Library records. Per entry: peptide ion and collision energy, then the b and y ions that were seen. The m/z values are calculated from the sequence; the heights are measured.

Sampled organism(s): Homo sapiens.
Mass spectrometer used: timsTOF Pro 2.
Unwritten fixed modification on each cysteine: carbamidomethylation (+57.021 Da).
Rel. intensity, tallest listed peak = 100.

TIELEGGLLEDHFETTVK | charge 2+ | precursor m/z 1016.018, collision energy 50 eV
344.1816: 100% b3; 347.2289: 85% y3; 448.2766: 39% y4; 457.2657: 80% b4; 577.3192: 83% y5
586.3083: 85% b5; 643.3297: 75% b6; 700.3512: 45% b7; 724.3876: 53% y6; 813.4352: 23% b8
861.4465: 32% y7; 926.5193: 60% b9; 976.4734: 45% y8; 1105.5160: 9% y9; 1218.6001: 57% y10
1307.6478: 50% b12; 1331.6842: 30% y11; 1445.7271: 50% y13

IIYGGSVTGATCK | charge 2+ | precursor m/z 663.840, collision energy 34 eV
227.1754: 9% b2; 307.1435: 10% y2; 390.2387: 12% b3; 408.1911: 8% y3; 447.2602: 10% b4
479.2282: 16% y4; 504.2816: 11% b5; 536.2497: 19% y5; 591.3137: 7% b6; 637.2974: 36% y6
690.3821: 7% b7; 736.3658: 18% y7; 791.4298: 8% b8; 823.3978: 18% y8; 880.4193: 13% y9
919.4883: 6% b10; 937.4407: 70% y10; 1100.5040: 100% y11; 1213.5881: 7% y12

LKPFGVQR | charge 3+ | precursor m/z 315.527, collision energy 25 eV
303.1775: 46% y2; 385.7316: 69% b7^2; 402.2459: 34% y3; 416.2454: 33% y7^2; 459.2674: 95% y4
606.3358: 35% y5; 703.3886: 100% y6